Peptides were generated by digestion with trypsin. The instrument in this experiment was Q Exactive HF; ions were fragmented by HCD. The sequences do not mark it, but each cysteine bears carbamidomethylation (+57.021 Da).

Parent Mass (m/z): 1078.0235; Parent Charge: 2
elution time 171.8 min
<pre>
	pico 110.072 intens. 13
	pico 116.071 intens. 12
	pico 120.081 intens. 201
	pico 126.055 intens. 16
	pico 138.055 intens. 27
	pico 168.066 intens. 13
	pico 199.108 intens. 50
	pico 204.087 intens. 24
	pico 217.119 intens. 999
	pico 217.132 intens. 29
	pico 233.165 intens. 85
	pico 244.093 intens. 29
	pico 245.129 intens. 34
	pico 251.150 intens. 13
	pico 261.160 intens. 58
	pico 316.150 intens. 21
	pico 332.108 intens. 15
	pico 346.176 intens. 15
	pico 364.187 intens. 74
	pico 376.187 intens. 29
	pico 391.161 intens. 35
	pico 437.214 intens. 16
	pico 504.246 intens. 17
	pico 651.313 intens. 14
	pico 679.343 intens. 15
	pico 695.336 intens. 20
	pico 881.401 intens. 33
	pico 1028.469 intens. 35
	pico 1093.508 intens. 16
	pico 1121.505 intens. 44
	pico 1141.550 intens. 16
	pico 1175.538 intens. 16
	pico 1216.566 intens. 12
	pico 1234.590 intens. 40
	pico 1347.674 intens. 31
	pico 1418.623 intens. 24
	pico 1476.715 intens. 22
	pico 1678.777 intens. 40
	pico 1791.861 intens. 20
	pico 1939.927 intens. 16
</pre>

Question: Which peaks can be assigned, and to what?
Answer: [(217.119, "y2 +PT"), (364.187, "y3 +F"), (261.160, "b2 +LF"), (376.187, "b3 +D"), (504.246, "b4 +Q"), (651.313, "b5 +F"), (1121.505, "b9"), (1234.590, "b10 +L"), (1347.674, "b11 +L"), (1476.715, "b12 +E"), (1678.777, "b14 +SD"), (1791.861, "b15 +L"), (199.108, "y2-H2O"), (346.176, "y3-H2O"), (233.165, "a2"), (1093.508, "a9"), (217.132, "internal-FP-CO"), (244.093, "internal-DQ"), (245.129, "internal-FP"), (251.150, "internal-HL"), (316.150, "internal-SDL"), (332.108, "internal-ESD"), (391.161, "internal-FDQ"), (437.214, "internal-GEHL"), (110.072, "imm(H)"), (120.081, "imm(F)")]

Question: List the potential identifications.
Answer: LFDQFFGEHLLESDLFPT
ID confidence: very strong, 99%

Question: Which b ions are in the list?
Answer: b2, b3, b4, b5, b9, b10, b11, b12, b14 and b15.